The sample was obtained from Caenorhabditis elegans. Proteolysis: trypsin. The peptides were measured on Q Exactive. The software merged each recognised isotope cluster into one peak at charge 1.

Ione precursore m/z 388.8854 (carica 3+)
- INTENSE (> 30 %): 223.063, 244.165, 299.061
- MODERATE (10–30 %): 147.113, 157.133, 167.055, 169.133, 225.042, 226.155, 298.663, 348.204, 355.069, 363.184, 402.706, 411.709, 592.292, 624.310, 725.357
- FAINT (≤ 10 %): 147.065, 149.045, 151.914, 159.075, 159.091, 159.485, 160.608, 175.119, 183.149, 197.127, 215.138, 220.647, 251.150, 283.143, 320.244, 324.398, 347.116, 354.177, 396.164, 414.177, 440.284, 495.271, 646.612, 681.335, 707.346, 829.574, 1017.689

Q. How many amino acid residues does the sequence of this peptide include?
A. A total of 10 residues.

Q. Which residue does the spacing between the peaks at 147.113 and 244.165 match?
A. The peaks are 97.052 apart, matching proline (P) with residue mass 97.053.

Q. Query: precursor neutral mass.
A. Result 1163.634 Da; calc: (m/z − 1.00728) × 3.

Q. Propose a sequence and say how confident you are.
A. PLHFETPVPK (almost certain, 99%)

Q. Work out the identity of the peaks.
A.
| m/z | ion |
|---|---|
| 244.17 | y2 |
| 147.11 | y1 |
| 624.31 | b5 |
| 348.20 | b3 |
| 363.18 | b6^2 |
| 226.16 | y2-H2O |
| 725.36 | b6 |
| 169.13 | int PV-CO |
| 411.71 | b7^2 |
| 402.71 | b7-H2O^2 |
| 220.65 | y4^2 |
| 251.15 | int LH |
| 440.28 | y4 |
| 197.13 | int PV |
| 495.27 | b4 |
| 396.16 | int HFE-H2O |
| 414.18 | int HFE |
| 354.18 | b6-H2O^2 |
| 707.35 | b6-H2O |
| 183.15 | a2 |